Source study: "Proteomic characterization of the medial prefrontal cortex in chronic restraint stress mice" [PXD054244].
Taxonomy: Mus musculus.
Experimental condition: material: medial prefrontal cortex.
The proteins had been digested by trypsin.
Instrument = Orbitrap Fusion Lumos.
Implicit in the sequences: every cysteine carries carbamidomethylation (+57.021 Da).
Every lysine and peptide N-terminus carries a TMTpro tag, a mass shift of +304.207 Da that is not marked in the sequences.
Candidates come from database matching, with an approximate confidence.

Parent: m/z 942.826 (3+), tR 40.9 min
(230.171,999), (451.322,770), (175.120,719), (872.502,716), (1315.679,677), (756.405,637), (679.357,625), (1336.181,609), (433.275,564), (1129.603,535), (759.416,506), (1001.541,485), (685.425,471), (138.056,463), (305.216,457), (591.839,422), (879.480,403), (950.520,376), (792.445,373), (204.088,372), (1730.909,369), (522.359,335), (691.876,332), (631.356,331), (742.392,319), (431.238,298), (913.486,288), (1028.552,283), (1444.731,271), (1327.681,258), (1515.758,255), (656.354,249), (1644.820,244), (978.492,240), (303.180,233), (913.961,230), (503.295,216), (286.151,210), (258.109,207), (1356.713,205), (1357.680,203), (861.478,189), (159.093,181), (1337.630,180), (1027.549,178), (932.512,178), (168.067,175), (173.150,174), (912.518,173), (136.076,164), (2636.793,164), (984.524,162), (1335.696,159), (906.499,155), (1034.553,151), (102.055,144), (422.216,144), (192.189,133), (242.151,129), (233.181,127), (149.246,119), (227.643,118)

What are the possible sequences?
QSKDDEAEWQELQQSIQR
Probability: 99%

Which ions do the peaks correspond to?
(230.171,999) unknown, (451.322,770) unknown, (175.120,719) y(1), (872.502,716) y(7), (1315.679,677) y(10), (756.405,637) b(8)++, (679.357,625) unknown, (1336.181,609) unknown, (433.275,564) b(1), (1129.603,535) y(9), (759.416,506) y(6), (1001.541,485) y(8), (685.425,471) unknown, (138.056,463) unknown, (305.216,457) tag ion, (591.839,422) b(5)++, (879.480,403) unknown, (950.520,376) unknown, (792.445,373) unknown, (204.088,372) unknown, (1730.909,369) unknown, (522.359,335) unknown, (691.876,332) b(7)++, (631.356,331) y(5), (742.392,319) y(6)-NH3, (431.238,298) unknown, (913.486,288) unknown, (1028.552,283) unknown, (1444.731,271) y(11), (1327.681,258) unknown, (1515.758,255) y(12), (656.354,249) b(6)++, (1644.820,244) y(13), (978.492,240) unknown, (303.180,233) y(2), (913.961,230) unknown, (503.295,216) y(4), (286.151,210) y(2)-NH3, (258.109,207) internal-QE, (1356.713,205) unknown, (1357.680,203) unknown, (861.478,189) unknown, (159.093,181) imm W, (1337.630,180) unknown, (1027.549,178) unknown, (932.512,178) unknown, (168.067,175) unknown, (173.150,174) unknown, (912.518,173) unknown, (136.076,164) unknown, (2636.793,164) unknown, (984.524,162) y(8)-NH3, (1335.696,159) unknown, (906.499,155) unknown, (1034.553,151) unknown, (102.055,144) imm E, (422.216,144) unknown, (192.189,133) unknown, (242.151,129) internal-LQ, (233.181,127) unknown, (149.246,119) unknown, (227.643,118) unknown